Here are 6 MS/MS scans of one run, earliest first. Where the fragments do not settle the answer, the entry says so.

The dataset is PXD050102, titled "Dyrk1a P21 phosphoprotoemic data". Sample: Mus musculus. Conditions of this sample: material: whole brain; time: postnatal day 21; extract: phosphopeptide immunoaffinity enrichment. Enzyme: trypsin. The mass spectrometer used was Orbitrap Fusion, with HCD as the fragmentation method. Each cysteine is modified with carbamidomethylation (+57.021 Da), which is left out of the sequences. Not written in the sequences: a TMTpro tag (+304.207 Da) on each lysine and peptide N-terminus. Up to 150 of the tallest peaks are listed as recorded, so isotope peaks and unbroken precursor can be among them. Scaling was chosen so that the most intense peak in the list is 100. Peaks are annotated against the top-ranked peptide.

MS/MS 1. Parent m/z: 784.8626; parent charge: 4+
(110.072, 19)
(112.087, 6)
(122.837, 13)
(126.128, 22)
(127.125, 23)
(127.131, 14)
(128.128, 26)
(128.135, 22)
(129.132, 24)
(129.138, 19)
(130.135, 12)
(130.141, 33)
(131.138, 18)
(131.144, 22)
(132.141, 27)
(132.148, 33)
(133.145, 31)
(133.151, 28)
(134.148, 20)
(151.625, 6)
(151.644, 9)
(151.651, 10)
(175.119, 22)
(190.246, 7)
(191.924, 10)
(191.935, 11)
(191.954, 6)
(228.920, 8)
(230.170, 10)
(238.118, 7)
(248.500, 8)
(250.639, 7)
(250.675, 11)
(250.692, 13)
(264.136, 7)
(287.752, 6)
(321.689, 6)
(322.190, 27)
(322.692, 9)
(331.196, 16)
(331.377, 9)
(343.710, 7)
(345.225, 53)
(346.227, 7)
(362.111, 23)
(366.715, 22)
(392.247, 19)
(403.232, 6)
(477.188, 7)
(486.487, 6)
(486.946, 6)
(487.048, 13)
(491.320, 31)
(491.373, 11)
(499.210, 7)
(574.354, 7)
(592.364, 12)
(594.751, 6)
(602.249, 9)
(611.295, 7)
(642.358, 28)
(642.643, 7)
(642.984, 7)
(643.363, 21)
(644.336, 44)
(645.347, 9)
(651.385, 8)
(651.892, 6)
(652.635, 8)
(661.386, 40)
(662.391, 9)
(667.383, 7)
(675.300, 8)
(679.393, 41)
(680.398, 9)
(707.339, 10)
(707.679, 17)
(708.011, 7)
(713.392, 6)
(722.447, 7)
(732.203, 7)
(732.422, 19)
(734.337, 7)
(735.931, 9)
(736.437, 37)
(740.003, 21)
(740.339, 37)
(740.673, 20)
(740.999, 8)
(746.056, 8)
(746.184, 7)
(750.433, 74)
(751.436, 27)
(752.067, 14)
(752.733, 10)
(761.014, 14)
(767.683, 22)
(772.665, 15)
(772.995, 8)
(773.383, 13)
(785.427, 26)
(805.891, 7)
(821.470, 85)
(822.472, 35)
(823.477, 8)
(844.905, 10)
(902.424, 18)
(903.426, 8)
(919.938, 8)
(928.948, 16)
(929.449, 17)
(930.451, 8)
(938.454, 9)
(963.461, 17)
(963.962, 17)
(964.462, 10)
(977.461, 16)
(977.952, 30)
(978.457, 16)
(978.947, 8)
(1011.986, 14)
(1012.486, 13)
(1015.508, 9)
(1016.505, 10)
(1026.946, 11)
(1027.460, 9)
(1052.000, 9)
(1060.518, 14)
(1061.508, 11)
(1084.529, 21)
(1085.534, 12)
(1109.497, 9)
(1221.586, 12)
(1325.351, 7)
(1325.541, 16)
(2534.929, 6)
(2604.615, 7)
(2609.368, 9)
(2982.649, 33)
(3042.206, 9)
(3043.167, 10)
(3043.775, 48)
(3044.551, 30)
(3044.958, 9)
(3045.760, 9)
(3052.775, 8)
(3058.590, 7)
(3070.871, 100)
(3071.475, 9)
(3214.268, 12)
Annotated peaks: 175.12 is y1 | 345.23 is y3 | 644.34 is y6 | 773.38 is y7 | 902.42 is y8 | 1015.51 is y9 | 772.67 is y20+++ | 392.25 is b1 | 491.32 is b2 | 592.36 is b3 | 679.39 is b4 | 750.43 is b5 | 821.47 is b6 | 1084.53 is y10-H3PO4 | 1221.59 is y11-H3PO4 | 611.30 is y11-H3PO4++ | 844.91 is y15-H3PO4++ | 928.95 is y17-H3PO4++ | 574.35 is b3-H2O | 661.39 is b4-H2O | 732.42 is b5-H2O | 1109.50 is b18-NH3++ | 362.11 is int. PPS[Phospho] | 110.07 is Imm-H | 112.09 is Imm-R-NH3 | 126.13 is tag reporter | 127.13 is tag reporter | 127.13 is tag reporter | 128.13 is tag reporter | 128.14 is tag reporter | 129.13 is tag reporter | 129.14 is tag reporter | 130.14 is tag reporter | 130.14 is tag reporter | 131.14 is tag reporter | 131.14 is tag reporter | 132.14 is tag reporter | 132.15 is tag reporter | 133.15 is tag reporter | 133.15 is tag reporter | 134.15 is tag reporter | 346.23 is y3 iso1 | 662.39 is b4-H2O iso1 | 680.40 is b4 iso1 | 751.44 is b5 iso1 | 773.00 is y20+++ iso1 | 822.47 is b6 iso1 | 823.48 is b6 iso2 | 903.43 is y8 iso1 | 929.45 is y17-H3PO4++ iso1 | 1016.51 is y9 iso1 | 1085.53 is y10-H3PO4 iso1
First choice: SVTSAAPPS[Phospho]PATTHQHS[Phospho]LEEPSN[Deamidated]GIR 90%
Modified residues: phosphorylation on S9, phosphorylation on S17 and deamidation on N23 | Calculated mass: 3135.4236 Da | Precursor mass error: -0.7 ppm | From protein: A-kinase anchor protein 5 (Akap5, D3YVF0)

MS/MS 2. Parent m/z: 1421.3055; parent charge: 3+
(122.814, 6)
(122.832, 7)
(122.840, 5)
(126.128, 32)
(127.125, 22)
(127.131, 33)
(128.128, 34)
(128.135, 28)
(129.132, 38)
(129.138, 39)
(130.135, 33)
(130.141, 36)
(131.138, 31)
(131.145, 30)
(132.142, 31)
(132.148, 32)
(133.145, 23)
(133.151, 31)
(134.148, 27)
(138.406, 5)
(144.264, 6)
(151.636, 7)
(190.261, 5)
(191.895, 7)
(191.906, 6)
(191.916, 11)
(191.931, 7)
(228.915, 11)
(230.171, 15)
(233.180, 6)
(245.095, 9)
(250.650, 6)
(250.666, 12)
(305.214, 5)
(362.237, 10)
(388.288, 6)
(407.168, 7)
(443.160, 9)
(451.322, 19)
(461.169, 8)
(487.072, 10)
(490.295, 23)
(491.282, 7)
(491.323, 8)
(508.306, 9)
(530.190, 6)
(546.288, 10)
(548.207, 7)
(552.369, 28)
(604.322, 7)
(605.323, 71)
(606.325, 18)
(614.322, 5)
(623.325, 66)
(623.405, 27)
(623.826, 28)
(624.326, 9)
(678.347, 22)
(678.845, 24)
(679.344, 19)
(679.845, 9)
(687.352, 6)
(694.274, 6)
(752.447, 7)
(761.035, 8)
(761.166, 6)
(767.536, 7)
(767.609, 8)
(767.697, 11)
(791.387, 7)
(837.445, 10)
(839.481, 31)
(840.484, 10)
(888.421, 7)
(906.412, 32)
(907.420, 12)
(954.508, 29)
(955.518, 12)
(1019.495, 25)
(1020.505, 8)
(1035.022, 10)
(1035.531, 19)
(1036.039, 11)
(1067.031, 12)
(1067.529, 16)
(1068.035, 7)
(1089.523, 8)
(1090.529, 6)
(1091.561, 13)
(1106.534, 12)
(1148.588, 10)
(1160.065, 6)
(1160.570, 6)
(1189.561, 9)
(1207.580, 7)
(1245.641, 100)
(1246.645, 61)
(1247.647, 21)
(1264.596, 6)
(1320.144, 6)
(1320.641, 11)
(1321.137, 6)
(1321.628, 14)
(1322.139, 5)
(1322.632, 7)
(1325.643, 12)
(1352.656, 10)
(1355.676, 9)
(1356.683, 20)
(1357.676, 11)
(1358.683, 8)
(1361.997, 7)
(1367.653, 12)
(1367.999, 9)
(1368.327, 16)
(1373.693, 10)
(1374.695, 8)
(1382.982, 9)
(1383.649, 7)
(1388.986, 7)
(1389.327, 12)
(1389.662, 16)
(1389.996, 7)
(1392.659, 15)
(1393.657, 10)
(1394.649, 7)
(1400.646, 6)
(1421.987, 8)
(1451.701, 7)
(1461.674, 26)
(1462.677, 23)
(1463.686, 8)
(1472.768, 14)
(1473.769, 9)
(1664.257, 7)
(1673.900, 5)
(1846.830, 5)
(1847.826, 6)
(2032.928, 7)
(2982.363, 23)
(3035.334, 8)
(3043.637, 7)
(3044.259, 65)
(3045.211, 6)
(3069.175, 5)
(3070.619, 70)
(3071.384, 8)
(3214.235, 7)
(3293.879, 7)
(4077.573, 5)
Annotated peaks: 451.32 is y1 | 552.37 is y2 | 623.41 is y3 | 752.45 is y4 | 839.48 is y5 | 954.51 is y6 | 1091.56 is y7 | 546.29 is y7++ | 1148.59 is y8 | 1245.64 is y9 | 623.33 is y9++ | 1373.69 is y10 | 687.35 is y10++ | 1472.77 is y11 | 1067.03 is y17++ | 1160.07 is y19++ | 362.24 is b1 | 490.30 is b2 | 605.32 is b3 | 791.39 is b5 | 906.41 is b6 | 1019.50 is b7 | 1106.53 is b8 | 1207.58 is b9 | 1264.60 is b10 | 1321.63 is b11 | 1392.66 is b12 | 614.32 is y9-H2O++ | 1355.68 is y10-H2O | 1356.68 is y10-NH3 | 678.35 is y10-H2O++ | 678.85 is y10-NH3++ | 1035.02 is y17-CH4SO++ | 1189.56 is b9-H2O | 1461.67 is b13-H3PO4 | 245.10 is int. PM[Oxidation] | 407.17 is int. PGHD | 461.17 is int. EPM[Oxidation]S | 548.21 is int. PM[Oxidation]SES | 305.21 is tag ion | 126.13 is tag reporter | 127.13 is tag reporter | 127.13 is tag reporter | 128.13 is tag reporter | 128.14 is tag reporter | 129.13 is tag reporter | 129.14 is tag reporter | 130.14 is tag reporter | 130.14 is tag reporter | 131.14 is tag reporter | 131.15 is tag reporter | 132.14 is tag reporter | 132.15 is tag reporter | 133.15 is tag reporter | 133.15 is tag reporter | 134.15 is tag reporter | 606.33 is b3 iso1 | 623.83 is y9++ iso1 | 624.33 is y9++ iso2 | 679.34 is y10-NH3++ iso1 | 679.85 is y10-NH3++ iso2 | 840.48 is y5 iso1 | 907.42 is b6 iso1 | 955.52 is y6 iso1 | 1020.51 is b7 iso1 | 1035.53 is y17-CH4SO++ iso1 | 1036.04 is y17-CH4SO++ iso2 | 1067.53 is y17++ iso1 | 1068.04 is y17++ iso2 | 1160.57 is y19++ iso1 | 1246.65 is y9 iso1 | 1247.65 is y9 iso2 | 1322.63 is b11 iso1 | 1357.68 is y10-NH3 iso1 | 1358.68 is y10-NH3 iso2 | 1374.70 is y10 iso1 | 1393.66 is b12 iso1 | 1394.65 is b12 iso2 | 1462.68 is b13-H3PO4 iso1 | 1463.69 is b13-H3PO4 iso2 | 1473.77 is y11 iso1
First choice: GQN[Deamidated]GEDLSTGGAS[Phospho]PSAEGEPM[Oxidation]SESLVQPGHDSEATK 90%
Modified residues: deamidation on N3, phosphorylation on S13 and oxidation on M21 | Calculated mass: 4260.9139 Da | Precursor mass error: -4.5 ppm | From protein: Protein HEXIM1 (Hexim1, Q8R409)

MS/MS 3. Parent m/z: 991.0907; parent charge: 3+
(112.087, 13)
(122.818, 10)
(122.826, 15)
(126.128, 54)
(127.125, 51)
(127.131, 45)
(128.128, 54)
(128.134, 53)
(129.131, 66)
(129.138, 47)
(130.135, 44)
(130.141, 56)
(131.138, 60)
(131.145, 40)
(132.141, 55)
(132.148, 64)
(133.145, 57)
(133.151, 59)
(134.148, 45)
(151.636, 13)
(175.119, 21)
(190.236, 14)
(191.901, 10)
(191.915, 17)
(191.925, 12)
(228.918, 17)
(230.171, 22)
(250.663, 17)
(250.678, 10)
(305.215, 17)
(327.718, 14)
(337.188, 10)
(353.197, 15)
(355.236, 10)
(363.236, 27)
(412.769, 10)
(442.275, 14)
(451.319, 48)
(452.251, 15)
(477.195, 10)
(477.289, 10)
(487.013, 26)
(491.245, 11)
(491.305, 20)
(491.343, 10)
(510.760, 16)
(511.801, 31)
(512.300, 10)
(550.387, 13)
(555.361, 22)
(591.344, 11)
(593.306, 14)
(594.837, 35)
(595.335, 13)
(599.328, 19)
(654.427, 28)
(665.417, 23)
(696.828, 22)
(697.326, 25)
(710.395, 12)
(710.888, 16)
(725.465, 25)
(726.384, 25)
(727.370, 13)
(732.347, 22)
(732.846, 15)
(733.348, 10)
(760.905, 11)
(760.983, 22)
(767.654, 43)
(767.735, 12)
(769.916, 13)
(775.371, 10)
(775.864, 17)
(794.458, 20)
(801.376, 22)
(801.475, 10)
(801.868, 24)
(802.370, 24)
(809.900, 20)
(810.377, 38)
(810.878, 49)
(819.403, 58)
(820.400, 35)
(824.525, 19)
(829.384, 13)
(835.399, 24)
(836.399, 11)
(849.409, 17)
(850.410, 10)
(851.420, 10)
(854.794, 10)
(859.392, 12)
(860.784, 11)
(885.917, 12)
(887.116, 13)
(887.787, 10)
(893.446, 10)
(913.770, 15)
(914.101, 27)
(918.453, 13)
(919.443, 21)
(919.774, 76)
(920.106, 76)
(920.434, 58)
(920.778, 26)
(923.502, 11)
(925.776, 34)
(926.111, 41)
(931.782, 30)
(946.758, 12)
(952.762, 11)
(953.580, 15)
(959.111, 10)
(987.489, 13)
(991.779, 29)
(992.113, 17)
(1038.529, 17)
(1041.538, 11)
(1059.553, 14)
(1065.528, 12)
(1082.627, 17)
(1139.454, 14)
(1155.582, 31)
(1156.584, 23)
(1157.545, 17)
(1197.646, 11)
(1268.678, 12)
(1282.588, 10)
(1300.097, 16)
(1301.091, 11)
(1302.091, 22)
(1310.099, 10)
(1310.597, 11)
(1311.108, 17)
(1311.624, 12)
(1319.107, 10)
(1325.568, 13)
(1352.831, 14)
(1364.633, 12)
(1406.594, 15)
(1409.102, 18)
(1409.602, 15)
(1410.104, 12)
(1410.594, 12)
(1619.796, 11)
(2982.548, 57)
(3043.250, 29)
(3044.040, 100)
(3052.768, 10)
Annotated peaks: 175.12 is y1 | 593.31 is y5 | 819.40 is y7 | 353.20 is b3++ | 510.76 is b5++ | 696.83 is b9++ | 732.35 is b10++ | 775.86 is b11++ | 987.49 is y9-H3PO4 | 1155.58 is y11-H3PO4 | 810.38 is b12-H3PO4++ | 112.09 is Imm-R-NH3 | 305.22 is tag ion | 126.13 is tag reporter | 127.13 is tag reporter | 127.13 is tag reporter | 128.13 is tag reporter | 128.13 is tag reporter | 129.13 is tag reporter | 129.14 is tag reporter | 130.14 is tag reporter | 130.14 is tag reporter | 131.14 is tag reporter | 131.15 is tag reporter | 132.14 is tag reporter | 132.15 is tag reporter | 133.15 is tag reporter | 133.15 is tag reporter | 134.15 is tag reporter | 697.33 is b9++ iso1 | 732.85 is b10++ iso1 | 733.35 is b10++ iso2 | 810.88 is b12-H3PO4++ iso1 | 820.40 is y7 iso1 | 1156.58 is y11-H3PO4 iso1
First choice: ERDWENGSNASS[Phospho]PAS[Phospho]VPEYTGPR with an M+1 precursor 85% or something else 15%
Modified residues: phosphorylation on S12 and phosphorylation on S15 | Calculated mass: 2969.2555 Da | From protein: Calmodulin-regulated spectrin-associated protein 3 (Camsap3, Q80VC9)

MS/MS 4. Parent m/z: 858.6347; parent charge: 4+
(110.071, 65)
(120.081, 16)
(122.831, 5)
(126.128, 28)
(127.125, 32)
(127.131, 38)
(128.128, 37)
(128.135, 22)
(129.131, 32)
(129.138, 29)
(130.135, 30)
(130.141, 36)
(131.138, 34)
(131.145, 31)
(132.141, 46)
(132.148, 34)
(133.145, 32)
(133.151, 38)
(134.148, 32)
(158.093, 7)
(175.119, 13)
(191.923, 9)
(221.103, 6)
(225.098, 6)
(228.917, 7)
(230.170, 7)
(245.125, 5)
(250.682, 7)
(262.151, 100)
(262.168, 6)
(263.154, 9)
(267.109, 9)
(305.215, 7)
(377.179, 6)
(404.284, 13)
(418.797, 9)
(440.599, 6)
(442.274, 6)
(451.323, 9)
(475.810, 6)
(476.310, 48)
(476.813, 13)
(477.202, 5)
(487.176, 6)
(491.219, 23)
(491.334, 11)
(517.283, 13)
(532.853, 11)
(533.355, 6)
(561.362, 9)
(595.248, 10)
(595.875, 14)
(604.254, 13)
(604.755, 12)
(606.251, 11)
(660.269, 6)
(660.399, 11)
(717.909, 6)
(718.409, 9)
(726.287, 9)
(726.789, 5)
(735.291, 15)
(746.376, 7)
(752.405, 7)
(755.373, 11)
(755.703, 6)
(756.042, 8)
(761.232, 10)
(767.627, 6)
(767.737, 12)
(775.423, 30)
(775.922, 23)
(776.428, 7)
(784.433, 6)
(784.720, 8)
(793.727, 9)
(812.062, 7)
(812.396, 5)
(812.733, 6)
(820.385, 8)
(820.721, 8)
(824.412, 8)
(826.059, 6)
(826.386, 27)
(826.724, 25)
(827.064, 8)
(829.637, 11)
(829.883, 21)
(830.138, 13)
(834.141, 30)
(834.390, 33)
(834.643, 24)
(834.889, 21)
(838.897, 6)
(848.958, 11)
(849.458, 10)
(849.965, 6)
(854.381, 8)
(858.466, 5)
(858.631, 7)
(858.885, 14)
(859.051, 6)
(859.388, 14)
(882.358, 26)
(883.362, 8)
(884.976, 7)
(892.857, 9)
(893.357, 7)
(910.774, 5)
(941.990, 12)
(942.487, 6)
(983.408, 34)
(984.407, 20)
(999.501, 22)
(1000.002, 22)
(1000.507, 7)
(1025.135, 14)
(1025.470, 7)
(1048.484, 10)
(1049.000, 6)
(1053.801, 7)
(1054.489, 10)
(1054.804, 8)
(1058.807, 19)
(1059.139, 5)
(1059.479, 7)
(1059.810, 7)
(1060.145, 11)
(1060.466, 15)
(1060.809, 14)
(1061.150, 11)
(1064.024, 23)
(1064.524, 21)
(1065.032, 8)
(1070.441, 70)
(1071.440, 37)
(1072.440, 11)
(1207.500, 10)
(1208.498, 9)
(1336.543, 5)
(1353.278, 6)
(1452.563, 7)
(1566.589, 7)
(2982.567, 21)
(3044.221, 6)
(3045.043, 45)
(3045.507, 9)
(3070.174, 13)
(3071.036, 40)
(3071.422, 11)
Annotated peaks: 175.12 is y1 | 262.15 is y2 | 377.18 is y3 | 491.22 is y4 | 606.25 is y5 | 735.29 is y6 | 882.36 is y7 | 983.41 is y8 | 1070.44 is y9 | 1207.50 is y10 | 604.25 is y10++ | 1336.54 is y11 | 726.29 is y12++ | 1566.59 is y13 | 892.86 is y15++ | 404.28 is b1 | 418.80 is b2++ | 476.31 is b3++ | 532.85 is b4++ | 561.36 is b5++ | 824.41 is b9++ | 1048.48 is b13++ | 158.09 is y1-NH3 | 245.13 is y2-NH3 | 595.25 is y10-H2O++ | 660.27 is y11-NH3++ | 595.88 is b6-H3PO4++ | 660.40 is b7-H3PO4++ | 717.91 is b8-H3PO4++ | 775.42 is b9-H3PO4++ | 848.96 is b10-H3PO4++ | 941.99 is b12-H3PO4++ | 999.50 is b13-H3PO4++ | 1064.02 is b14-H3PO4++ | 834.14 is parent-H3PO4++++ | 854.38 is parent-NH3++++ | 858.63 is parent++++ | 225.10 is int. HS | 267.11 is int. EH | 110.07 is Imm-H | 120.08 is Imm-F | 305.22 is tag ion | 126.13 is tag reporter | 127.13 is tag reporter | 127.13 is tag reporter | 128.13 is tag reporter | 128.14 is tag reporter | 129.13 is tag reporter | 129.14 is tag reporter | 130.14 is tag reporter | 130.14 is tag reporter | 131.14 is tag reporter | 131.15 is tag reporter | 132.14 is tag reporter | 132.15 is tag reporter | 133.15 is tag reporter | 133.15 is tag reporter | 134.15 is tag reporter | 263.15 is y2 iso1 | 476.81 is b3++ iso1 | 533.36 is b4++ iso1 | 604.76 is y10++ iso1 | 718.41 is b8-H3PO4++ iso1 | 726.79 is y12++ iso1 | 775.92 is b9-H3PO4++ iso1 | 776.43 is b9-H3PO4++ iso2 | 834.39 is parent-H3PO4++++ iso1 | 834.64 is parent-H3PO4++++ iso2 | 834.89 is parent-H3PO4++++ iso3 | 849.46 is b10-H3PO4++ iso1 | 849.97 is b10-H3PO4++ iso2 | 858.89 is parent++++ iso1 | 883.36 is y7 iso1 | 893.36 is y15++ iso1 | 942.49 is b12-H3PO4++ iso1 | 984.41 is y8 iso1 | 1000.00 is b13-H3PO4++ iso1 | 1000.51 is b13-H3PO4++ iso2 | 1064.52 is b14-H3PO4++ iso1 | 1065.03 is b14-H3PO4++ iso2 | 1071.44 is y9 iso1 | 1072.44 is y9 iso2 | 1208.50 is y10 iso1
First choice: VKDIGS[Phospho]EN[Deamidated]DFADDEHSTFEDNDSR 90%
Modified residues: phosphorylation on S6 and deamidation on N8 | Calculated mass: 3430.4971 Da | Precursor mass error: +3.7 ppm | From protein: Sodium channel protein type 2 subunit alpha (Scn2a, B1AWN6)

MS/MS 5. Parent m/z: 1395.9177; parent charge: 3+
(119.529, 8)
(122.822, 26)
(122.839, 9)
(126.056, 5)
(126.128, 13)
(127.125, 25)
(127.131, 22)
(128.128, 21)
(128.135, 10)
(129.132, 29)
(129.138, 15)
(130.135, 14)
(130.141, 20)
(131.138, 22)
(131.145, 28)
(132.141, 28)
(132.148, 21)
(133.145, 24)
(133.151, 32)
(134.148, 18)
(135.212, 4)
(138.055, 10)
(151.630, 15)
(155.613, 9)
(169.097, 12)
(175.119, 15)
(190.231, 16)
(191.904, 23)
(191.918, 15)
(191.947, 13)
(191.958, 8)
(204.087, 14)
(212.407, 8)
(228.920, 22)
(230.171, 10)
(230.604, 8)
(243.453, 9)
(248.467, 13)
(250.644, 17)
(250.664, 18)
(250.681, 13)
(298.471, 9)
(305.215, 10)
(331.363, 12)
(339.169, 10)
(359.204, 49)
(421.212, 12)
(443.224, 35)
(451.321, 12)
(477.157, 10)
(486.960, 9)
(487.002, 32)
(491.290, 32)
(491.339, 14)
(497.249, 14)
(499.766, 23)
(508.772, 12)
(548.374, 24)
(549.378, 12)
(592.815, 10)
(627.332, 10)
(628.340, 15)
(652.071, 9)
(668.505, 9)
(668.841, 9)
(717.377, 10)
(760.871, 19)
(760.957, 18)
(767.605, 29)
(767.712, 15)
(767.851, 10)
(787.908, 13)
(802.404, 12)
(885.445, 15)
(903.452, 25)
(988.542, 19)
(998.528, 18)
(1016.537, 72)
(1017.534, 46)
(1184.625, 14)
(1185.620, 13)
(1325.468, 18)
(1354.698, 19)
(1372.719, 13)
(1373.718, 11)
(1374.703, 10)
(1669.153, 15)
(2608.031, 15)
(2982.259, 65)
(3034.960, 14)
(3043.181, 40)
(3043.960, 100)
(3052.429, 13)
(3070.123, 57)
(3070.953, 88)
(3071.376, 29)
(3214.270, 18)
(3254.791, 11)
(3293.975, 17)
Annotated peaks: -
First choice: unassigned

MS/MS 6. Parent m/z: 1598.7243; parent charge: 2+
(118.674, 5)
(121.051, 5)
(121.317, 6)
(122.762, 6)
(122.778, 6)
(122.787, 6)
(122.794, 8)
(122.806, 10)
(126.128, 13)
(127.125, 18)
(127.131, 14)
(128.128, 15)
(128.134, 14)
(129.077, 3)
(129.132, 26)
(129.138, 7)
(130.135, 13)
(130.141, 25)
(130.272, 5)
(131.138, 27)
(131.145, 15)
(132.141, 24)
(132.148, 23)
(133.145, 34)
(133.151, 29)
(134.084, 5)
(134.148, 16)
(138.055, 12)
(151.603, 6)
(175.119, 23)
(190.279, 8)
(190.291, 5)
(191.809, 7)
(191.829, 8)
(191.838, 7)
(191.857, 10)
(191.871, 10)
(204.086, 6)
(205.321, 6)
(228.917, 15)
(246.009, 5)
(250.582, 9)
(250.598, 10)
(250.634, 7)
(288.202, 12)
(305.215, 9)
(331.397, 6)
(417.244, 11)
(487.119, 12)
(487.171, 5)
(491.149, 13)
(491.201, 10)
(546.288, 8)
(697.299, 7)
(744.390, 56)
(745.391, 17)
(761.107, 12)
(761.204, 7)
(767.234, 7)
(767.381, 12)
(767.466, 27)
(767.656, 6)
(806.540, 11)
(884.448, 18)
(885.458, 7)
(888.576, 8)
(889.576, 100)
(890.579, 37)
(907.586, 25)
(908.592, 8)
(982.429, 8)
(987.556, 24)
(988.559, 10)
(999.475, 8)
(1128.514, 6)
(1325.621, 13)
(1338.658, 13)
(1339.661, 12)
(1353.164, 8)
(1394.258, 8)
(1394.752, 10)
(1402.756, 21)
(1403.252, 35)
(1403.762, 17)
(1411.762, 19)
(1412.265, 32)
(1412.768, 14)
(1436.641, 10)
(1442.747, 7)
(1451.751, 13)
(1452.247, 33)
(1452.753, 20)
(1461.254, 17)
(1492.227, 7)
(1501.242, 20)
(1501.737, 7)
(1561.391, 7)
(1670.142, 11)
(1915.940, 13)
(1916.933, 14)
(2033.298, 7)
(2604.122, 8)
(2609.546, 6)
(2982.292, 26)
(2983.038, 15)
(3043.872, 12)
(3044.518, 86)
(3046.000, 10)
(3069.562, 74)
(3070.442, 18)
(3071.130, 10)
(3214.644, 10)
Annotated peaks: 175.12 is y1 | 288.20 is y2 | 417.24 is y3 | 546.29 is y4 | 744.39 is y6 | 982.43 is y8 | 1436.64 is y12 | 884.45 is y8-H3PO4 | 999.48 is y9-H3PO4 | 1128.51 is y10-H3PO4 | 1338.66 is y12-H3PO4 | 806.54 is b2-H3PO4 | 907.59 is b3-H3PO4 | 987.56 is b3-H2O | 305.22 is tag ion | 126.13 is tag reporter | 127.13 is tag reporter | 127.13 is tag reporter | 128.13 is tag reporter | 128.13 is tag reporter | 129.13 is tag reporter | 129.14 is tag reporter | 130.14 is tag reporter | 130.14 is tag reporter | 131.14 is tag reporter | 131.15 is tag reporter | 132.14 is tag reporter | 132.15 is tag reporter | 133.15 is tag reporter | 133.15 is tag reporter | 134.15 is tag reporter | 745.39 is y6 iso1 | 885.46 is y8-H3PO4 iso1 | 908.59 is b3-H3PO4 iso1 | 988.56 is b3-H2O iso1 | 1339.66 is y12-H3PO4 iso1
First choice: S[Phospho]KTPPS[Phospho]NLS[Phospho]PIEDAS[Phospho]PTEELR 75% or S[Phospho]KT[Phospho]PPSNLS[Phospho]PIEDAS[Phospho]PTEELR 15% or SKT[Phospho]PPS[Phospho]NLS[Phospho]PIEDAS[Phospho]PTEELR 10%
Localization is not certain.
From protein: Protein bassoon (Bsn, O88737)